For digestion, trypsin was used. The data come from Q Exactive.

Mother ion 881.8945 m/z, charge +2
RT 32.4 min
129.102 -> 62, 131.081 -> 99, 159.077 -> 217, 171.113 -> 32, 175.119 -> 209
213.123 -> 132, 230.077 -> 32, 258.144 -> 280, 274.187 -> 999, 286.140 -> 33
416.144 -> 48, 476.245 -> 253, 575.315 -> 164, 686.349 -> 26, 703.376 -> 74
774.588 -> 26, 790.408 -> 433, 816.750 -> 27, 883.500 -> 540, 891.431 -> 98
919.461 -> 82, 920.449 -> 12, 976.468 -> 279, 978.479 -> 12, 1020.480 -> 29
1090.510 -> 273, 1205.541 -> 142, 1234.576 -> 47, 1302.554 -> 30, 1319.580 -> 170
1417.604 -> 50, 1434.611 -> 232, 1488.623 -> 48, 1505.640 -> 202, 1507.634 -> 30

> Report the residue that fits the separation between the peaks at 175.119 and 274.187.
The residue mass of valine (V) is 99.068, which matches the gap of 99.068.

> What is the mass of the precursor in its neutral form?
1761.774 Da [(m/z − 1.00728) × 2].

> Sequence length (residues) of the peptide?
It has 17 residues.

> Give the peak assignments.
y1 +R 175.12
y2 +V 274.19
y4 +SD 476.25
y5 +V 575.32
y6 +Q 703.38
y7 +S 790.41
y8 +E 919.46
y9 +G 976.47
y10 +N 1090.51
y11 +D 1205.54
y12 +N 1319.58
y13 +D 1434.61
y14 +A 1505.64
b2 +SA 159.08
b3 +V 258.14
y6-NH3 686.35
y12-NH3 1302.55
y14-NH3 1488.62
a2 131.08
internal-AV 171.11
internal-DN 230.08
internal-VAD 286.14
internal-ADND 416.14

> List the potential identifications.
{"SAVADNDNGESQVSDVR": "99%"}

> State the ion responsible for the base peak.
It is y2 at m/z 274.187: the last 2 residues (VR), charge 1+.

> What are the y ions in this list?
y1, y2, y4, y5, y6, y7, y8, y9, y10, y11, y12, y13 and y14.

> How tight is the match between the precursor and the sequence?
We calculate m/z 881.8956, so the error is -1.2 ppm.

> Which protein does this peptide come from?
Prolyl 4-hydroxylase 2 (P4H2, F4JAU3), residues 73 to 89 (shared; other genes: 3).